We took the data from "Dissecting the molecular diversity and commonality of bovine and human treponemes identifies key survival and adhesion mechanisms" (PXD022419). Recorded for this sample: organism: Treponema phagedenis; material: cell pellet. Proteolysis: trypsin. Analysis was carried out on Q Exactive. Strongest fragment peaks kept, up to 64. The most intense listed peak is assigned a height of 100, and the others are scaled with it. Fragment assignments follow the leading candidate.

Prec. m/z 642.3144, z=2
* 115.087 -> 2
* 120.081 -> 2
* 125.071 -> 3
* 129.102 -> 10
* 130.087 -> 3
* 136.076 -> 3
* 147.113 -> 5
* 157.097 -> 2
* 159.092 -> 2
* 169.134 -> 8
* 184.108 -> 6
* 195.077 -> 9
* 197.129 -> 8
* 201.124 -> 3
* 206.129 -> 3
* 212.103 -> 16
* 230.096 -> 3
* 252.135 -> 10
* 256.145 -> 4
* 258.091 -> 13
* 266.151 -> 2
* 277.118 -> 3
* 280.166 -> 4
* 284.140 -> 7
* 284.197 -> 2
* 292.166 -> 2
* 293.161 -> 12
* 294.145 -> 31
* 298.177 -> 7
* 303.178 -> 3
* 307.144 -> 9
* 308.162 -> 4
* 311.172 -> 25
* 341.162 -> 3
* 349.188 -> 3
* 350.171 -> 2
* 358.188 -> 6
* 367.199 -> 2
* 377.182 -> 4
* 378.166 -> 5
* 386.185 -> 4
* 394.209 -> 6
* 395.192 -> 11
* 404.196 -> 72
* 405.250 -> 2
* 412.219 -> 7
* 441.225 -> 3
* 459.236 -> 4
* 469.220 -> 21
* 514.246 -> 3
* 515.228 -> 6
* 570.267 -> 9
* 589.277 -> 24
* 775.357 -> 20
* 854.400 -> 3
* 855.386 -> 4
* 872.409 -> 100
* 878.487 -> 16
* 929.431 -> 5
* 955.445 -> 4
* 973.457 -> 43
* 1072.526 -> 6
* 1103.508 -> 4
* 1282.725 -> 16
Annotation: 147.11: y(1) +K | 307.14: y(2) +C(+57.02) | 404.20: y(3) +P | 589.28: y(5) +GQ | 775.36: y(6) +W | 872.41: y(7) +P | 973.46: y(8) +T | 1072.53: y(9) +V | 212.10: b(2) +NP | 311.17: b(3) +V | 412.22: b(4) +T | 129.10: y(1)-H2O | 130.09: y(1)-NH3 | 386.19: y(3)-H2O | 514.25: y(4)-H2O | 515.23: y(4)-NH3 | 855.39: y(7)-NH3 | 955.45: y(8)-H2O | 195.08: b(2)-NH3 | 293.16: b(3)-H2O | 294.15: b(3)-NH3 | 394.21: b(4)-H2O | 395.19: b(4)-NH3 | 184.11: a(2) | 169.13: int(PV-CO) | 197.13: int(PV) | 201.12: int(VT) | 230.10: int(PC(+57.02)-CO) | 256.15: int(PW-CO) | 258.09: int(PC(+57.02)) | 280.17: int(PVT-H2O) | 284.14: int(PW) | 298.18: int(PVT) | 341.16: int(PWG) | 469.22: int(PWGQ) | 159.09: immonium W
Best match: NPVTPWGQPC(+57.02)K
Confidence: 99%
Molecular formula: C57H86N16O16S
Monoisotopic mass: 1282.6128 Da
Precursor error: +1.1 ppm
Explained intensity: 81%
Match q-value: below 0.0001
Residues whose order the peaks leave open: N1-P2, G7-Q8